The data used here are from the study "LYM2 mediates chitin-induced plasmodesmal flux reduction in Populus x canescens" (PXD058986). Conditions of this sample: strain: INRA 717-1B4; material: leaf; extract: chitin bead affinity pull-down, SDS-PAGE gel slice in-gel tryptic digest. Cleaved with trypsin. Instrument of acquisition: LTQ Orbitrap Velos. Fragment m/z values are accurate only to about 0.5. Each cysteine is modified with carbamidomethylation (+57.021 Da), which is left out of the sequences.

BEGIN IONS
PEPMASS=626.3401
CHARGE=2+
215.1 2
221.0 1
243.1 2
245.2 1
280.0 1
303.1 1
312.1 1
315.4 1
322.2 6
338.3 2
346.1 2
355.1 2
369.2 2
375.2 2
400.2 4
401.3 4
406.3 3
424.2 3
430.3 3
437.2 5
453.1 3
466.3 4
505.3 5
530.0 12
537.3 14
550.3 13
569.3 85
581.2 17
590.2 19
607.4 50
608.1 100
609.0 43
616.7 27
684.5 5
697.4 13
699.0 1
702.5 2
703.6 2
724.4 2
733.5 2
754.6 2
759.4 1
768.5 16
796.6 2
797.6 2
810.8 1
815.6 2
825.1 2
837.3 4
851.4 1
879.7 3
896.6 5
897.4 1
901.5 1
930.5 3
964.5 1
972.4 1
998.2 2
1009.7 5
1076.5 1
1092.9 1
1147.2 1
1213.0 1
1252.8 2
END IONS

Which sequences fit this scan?
ELLQAFLDFR (99%)

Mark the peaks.
322.2: y2 | 437.2: y3 | 466.3: b4-18 | 505.3: y8(2+) | 537.3: b5-18 | 550.3: y4 | 684.5: b6-18 | 697.4: y5 | 702.5: b6 | 768.5: y6 | 896.6: y7 | 930.5: b8 | 1009.7: y8

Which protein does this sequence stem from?
DNA gyrase subunit A, chloroplastic/mitochondrial (POPTR_010G247000, B9HVG1, Populus trichocarpa), residues 442 to 451; it is shared, with other genes numbering 1.

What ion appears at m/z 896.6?
Assignment for m/z 896.6: y7, i.e. the last 7 residues (QAFLDFR), charge 1+.

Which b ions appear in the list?
b6 and b8.

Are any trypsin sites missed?
No site was missed.